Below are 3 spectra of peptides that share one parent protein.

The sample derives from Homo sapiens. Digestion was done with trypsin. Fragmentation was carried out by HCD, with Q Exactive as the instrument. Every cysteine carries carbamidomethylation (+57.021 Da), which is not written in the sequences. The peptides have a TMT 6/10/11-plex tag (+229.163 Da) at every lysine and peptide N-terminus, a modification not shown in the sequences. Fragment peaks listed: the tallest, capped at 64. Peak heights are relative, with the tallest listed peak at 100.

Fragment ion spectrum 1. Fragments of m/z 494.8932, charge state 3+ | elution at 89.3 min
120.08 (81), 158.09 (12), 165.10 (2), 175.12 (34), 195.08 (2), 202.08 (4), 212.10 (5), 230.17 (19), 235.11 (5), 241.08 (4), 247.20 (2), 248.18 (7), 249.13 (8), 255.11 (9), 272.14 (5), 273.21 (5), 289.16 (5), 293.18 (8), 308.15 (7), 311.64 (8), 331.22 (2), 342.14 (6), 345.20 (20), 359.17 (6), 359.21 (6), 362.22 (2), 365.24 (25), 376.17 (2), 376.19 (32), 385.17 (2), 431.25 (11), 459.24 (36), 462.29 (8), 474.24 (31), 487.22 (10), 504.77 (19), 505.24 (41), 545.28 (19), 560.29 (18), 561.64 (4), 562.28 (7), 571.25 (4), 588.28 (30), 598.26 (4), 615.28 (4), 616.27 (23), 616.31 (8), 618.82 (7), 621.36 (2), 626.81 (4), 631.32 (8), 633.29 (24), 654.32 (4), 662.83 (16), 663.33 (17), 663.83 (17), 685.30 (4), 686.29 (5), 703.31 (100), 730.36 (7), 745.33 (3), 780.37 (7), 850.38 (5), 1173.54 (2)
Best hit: DNEDFQESNR
Conf.: 0.99
Other candidates: -
Marked peaks: [(703.31, "b4"), (120.08, "immonium F"), (505.24, "y4"), (459.24, "b2"), (175.12, "y1"), (376.19, "y3"), (588.28, "b3"), (633.29, "y5"), (616.27, "y5-NH3"), (345.20, "b1"), (230.17, "tag ion"), (560.29, "a3"), (158.09, "y1-NH3"), (431.25, "a2"), (487.22, "y4-H2O"), (308.15, "y5-H2O^2+"), (780.37, "y6"), (359.17, "y3-NH3"), (850.38, "b5"), (272.14, "y2-NH3"), (686.29, "b4-NH3"), (289.16, "y2"), (615.28, "y5-H2O"), (202.08, "internal SN"), (571.25, "b3-NH3"), (685.30, "b4-H2O")]

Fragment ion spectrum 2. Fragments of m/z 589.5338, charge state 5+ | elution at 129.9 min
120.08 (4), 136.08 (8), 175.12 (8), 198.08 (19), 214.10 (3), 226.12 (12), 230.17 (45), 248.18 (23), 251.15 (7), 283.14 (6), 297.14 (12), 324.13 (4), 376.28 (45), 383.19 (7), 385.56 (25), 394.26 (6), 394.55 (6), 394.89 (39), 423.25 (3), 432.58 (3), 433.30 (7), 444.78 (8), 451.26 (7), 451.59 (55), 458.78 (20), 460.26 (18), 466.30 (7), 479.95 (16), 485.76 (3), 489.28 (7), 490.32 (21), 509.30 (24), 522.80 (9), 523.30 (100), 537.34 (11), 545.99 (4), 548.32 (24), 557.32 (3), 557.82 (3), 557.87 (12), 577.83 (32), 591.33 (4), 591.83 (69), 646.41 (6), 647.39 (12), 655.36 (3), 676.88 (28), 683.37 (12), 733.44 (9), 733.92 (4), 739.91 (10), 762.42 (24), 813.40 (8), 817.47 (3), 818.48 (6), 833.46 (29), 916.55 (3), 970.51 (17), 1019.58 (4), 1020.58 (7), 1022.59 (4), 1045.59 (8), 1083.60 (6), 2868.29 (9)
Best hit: KAEEEHLGILGPQLHADVGDK
Conf.: 0.99
Other candidates: -
Marked peaks: [(523.30, "b5^2+"), (591.83, "b6^2+"), (451.59, "b8^3+"), (230.17, "tag ion"), (376.28, "y1"), (394.89, "b6^3+"), (833.46, "y6"), (676.88, "b8^2+"), (548.32, "y3"), (762.42, "y5"), (458.78, "b4^2+"), (970.51, "y7"), (647.39, "y4"), (683.37, "y11^2+"), (226.12, "internal PQ"), (739.91, "y12^2+"), (1045.59, "b5"), (489.28, "b9^3+"), (251.15, "internal HL"), (394.26, "b3^2+"), (818.48, "b11^2+"), (1083.60, "y8"), (283.14, "internal GPQ"), (324.13, "internal HAD"), (545.99, "b11^3+"), (485.76, "y7^2+"), (432.58, "b7^3+"), (916.55, "b4")]

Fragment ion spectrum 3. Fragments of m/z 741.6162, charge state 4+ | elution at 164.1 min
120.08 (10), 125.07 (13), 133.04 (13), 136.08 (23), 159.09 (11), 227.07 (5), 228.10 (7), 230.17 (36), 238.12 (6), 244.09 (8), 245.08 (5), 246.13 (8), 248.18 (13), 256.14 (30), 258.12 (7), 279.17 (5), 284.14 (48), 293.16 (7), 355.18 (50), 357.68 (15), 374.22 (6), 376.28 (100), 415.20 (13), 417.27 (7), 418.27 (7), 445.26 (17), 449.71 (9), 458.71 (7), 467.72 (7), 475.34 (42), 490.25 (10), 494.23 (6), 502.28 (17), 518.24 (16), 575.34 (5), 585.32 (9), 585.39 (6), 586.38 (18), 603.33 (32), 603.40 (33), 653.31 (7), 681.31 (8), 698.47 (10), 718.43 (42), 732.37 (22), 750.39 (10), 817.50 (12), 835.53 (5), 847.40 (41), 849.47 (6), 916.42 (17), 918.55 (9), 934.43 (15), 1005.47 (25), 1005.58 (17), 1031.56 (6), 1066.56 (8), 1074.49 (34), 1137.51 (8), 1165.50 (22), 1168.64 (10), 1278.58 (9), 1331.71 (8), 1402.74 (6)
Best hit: SGAGTEDSACIPWAYYSTVDQVK
Conf.: 0.99
Other candidates: -
Marked peaks: [(376.28, "y1"), (355.18, "internal PWA"), (284.14, "internal PW"), (718.43, "y4"), (475.34, "y2"), (847.40, "b7"), (230.17, "tag ion"), (603.40, "y3"), (603.33, "b5"), (256.14, "internal PW-CO"), (1005.47, "b9"), (136.08, "immonium Y"), (1165.50, "b10"), (732.37, "b6"), (586.38, "y3-NH3"), (445.26, "b3"), (502.28, "b4"), (916.42, "b8-H2O"), (1005.58, "y7"), (518.24, "internal PWAY"), (934.43, "b8"), (133.04, "immonium C(cam)"), (817.50, "y5"), (159.09, "immonium W"), (1168.64, "y8"), (918.55, "y6"), (1278.58, "b11"), (585.32, "b5-H2O"), (1137.51, "a10"), (681.31, "internal PWAYY"), (1331.71, "y9"), (244.09, "internal DQ"), (258.12, "internal WA"), (417.27, "a3"), (1402.74, "y10"), (374.22, "b2"), (245.08, "internal ED"), (575.34, "a5"), (227.07, "internal ED-H2O")]

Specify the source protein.
Ceruloplasmin (CP, P00450).

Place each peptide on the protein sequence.
DNEDFQESNR (249-258), KAEEEHLGILGPQLHADVGDK (799-819), SGAGTEDSACIPWAYYSTVDQVK (865-887).

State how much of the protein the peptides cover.
The sequence coverage is 54 of 1065 residues, equal to 5%.